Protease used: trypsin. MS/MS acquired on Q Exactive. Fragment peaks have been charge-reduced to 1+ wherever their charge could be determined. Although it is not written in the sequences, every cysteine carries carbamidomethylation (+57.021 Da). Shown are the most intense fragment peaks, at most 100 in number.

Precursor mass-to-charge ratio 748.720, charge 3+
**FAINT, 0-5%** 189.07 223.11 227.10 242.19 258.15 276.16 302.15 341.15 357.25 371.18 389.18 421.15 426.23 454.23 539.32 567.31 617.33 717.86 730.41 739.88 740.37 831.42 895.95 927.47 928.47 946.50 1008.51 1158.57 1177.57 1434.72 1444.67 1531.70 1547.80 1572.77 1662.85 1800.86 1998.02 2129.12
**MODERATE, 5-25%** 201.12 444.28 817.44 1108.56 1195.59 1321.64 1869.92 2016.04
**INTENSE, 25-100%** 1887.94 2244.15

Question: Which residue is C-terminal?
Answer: Lysine, i.e. K.

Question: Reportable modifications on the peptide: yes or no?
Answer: No, there is none to report.

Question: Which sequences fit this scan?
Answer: DLKPENLLYANEREDSPLK
Conf.: 99%

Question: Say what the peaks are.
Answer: 2244.15 prec; 2016.04 y17; 444.28 y4; 1321.64 y11; 201.12 a2; 1158.57 y10; 357.25 y3; 341.15 int(PEN); 1800.86 b15; 454.23 int(PENL); 1008.51 y17++; 895.95 y15++; 1998.02 y17-H2O; 1547.80 y13; 242.19 y2-H2O; 2129.12 y18; 1434.72 y12; 227.10 int(PE); 567.31 int(PENLL); 717.86 y12++

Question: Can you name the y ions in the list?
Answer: y3, y4, y10, y11, y12, y13, y15, y17 and y18.

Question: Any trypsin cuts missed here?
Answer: It contains 1, located after R13.

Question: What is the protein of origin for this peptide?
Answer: Calcium/calmodulin-dependent protein kinase type IV (NEMVEDRAFT_v1g184645, A7S1X1), residues 136 to 154.